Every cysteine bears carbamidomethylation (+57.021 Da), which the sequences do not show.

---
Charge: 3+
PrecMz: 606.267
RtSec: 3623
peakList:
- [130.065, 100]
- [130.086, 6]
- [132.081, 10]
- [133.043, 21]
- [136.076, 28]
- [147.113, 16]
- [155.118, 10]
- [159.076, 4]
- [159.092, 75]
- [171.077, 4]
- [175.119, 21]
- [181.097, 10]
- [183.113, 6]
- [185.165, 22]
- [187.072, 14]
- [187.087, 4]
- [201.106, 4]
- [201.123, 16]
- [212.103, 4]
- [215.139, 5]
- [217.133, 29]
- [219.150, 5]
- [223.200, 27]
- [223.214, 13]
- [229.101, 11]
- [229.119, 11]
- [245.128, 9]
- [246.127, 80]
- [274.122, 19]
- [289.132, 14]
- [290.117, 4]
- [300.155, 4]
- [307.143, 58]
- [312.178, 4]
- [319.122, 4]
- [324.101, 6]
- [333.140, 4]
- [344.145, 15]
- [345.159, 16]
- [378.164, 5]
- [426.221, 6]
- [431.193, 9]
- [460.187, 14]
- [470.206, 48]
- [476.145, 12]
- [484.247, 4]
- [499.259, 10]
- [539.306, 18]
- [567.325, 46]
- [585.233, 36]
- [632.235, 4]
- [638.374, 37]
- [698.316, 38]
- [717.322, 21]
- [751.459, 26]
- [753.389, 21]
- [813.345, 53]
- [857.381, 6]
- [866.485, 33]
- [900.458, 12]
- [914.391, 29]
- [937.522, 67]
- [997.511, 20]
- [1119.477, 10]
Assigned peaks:
147.113: y1+
307.143: y2+
470.206: y3+
585.233: y4+
698.316: y5+
813.345: y6+
914.391: y7+
717.322: b6+
1119.477: b9+
130.086: y1-NH3+
289.132: y2-H2O+
290.117: y2-NH3+
344.145: int(DLD)
476.145: int(GEEC)
133.043: immonium C(cam)
136.076: immonium Y
159.092: immonium W
ID: IKGEECWTDLDYCK (prob. 99%)
Explained intensity: 37% | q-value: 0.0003 | From protein: Dihydroflavonol-4-reductase (KK1_020434, A0A151UA70) | Organism: Cajanus cajan | Precursor neutral mass: 1815.779 Da | Stretches of unproven order: I1-C6
Likely co-fragmented peptide: CLADIVINHR [z=2] - y1+ 175.119, b2+ 274.122, y2+ 312.178, b3+ 345.159, y3+ 426.221, b4+ 460.187, y4+ 539.306, y5+ 638.374, y6+ 751.459, y7+ 866.485, y8+ 937.522

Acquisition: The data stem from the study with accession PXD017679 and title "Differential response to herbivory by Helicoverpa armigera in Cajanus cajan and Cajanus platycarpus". The analysed material came from Cajanus cajan. Sample details: material: leaf. Enzymatic digestion was performed using trypsin. Which instrument? Q Exactive HF.